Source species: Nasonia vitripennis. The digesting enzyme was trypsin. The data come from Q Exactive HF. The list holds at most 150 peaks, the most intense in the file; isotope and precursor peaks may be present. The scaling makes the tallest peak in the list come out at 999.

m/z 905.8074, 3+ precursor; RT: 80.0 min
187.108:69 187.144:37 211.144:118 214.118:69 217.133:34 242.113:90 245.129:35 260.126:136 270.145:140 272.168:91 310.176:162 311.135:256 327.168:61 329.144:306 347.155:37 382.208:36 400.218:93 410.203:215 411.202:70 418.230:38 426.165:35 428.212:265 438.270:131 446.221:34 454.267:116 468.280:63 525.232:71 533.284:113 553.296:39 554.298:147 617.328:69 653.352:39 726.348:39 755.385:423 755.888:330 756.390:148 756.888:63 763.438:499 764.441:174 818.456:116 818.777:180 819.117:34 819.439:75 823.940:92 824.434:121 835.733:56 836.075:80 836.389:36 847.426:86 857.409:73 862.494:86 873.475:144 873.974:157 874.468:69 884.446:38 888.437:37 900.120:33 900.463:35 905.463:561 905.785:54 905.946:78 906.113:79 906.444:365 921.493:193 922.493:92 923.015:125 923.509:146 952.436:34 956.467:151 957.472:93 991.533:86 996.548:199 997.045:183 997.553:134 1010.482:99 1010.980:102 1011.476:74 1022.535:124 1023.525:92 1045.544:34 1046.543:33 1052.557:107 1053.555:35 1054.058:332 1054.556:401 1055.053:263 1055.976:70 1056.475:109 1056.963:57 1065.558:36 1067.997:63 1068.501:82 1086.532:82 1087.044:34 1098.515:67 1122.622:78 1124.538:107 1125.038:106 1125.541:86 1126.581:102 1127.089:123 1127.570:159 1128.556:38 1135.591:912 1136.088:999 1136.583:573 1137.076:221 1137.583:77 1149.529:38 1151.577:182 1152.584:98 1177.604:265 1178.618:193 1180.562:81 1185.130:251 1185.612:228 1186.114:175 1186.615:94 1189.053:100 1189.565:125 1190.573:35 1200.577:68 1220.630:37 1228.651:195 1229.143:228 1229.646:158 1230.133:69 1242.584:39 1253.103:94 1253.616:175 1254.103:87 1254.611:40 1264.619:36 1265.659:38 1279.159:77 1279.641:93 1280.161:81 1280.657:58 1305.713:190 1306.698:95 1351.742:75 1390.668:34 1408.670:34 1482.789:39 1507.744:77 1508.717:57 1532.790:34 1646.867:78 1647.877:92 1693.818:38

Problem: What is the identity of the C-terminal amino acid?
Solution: Lysine, symbol K.

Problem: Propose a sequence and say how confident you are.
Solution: SATSVYDFVVNNIKGEEVPLDKYK
Certainty: 0.90
Next best: n/a

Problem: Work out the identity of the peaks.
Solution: 1136.09 y19^2 13C | 1135.59 y19^2 | 1136.58 y19^2 13C2 | 763.44 y6 | 1054.56 y18^2 13C | 1054.06 y18^2 | 329.14 b4-18 | 428.21 b5-18 | 1177.60 y10 | 1055.05 y18^2 13C2 | 1185.13 y20^2 | 1229.14 y21^2 13C | 1137.08 y19^2 13C3 | 996.55 y17^2 | 1228.65 y21^2 | 1178.62 y10 13C | 1305.71 y11 | 997.05 y17^2 13C | 764.44 y6 13C | 310.18 y2 | 1229.65 y21^2 13C2 | 873.97 y15^2 13C | 923.51 y16^2 13C | 873.48 y15^2 | 260.13 b3 | 997.55 y17^2 13C2 | 438.27 y3 | 923.02 y16^2 | 1127.09 y19-18^2 13C | 824.43 y14^2 13C | 211.14 PL internal | 454.27 PLDK internal | 1126.58 y19-18^2 | 823.94 y14^2 | 1647.88 y14 13C | 242.11 b3-18 | 991.53 y8 | 862.49 y7 | 1646.87 y14 | 1279.16 y22^2 | 525.23 VYDF internal | 617.33 PLDKY internal | 874.47 y15^2 13C2 | 187.11 SV internal | 214.12 VN internal | 653.35 y11^2 | 553.30 y4 | 418.23 a5 | 347.16 b4 | 426.17 YDF internal | 952.44 b9-18 | 446.22 b5 | 1045.54 y18-17^2 | 900.12 parent-17^3

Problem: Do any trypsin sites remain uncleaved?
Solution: Number missed: 2, directly after K14 and K22.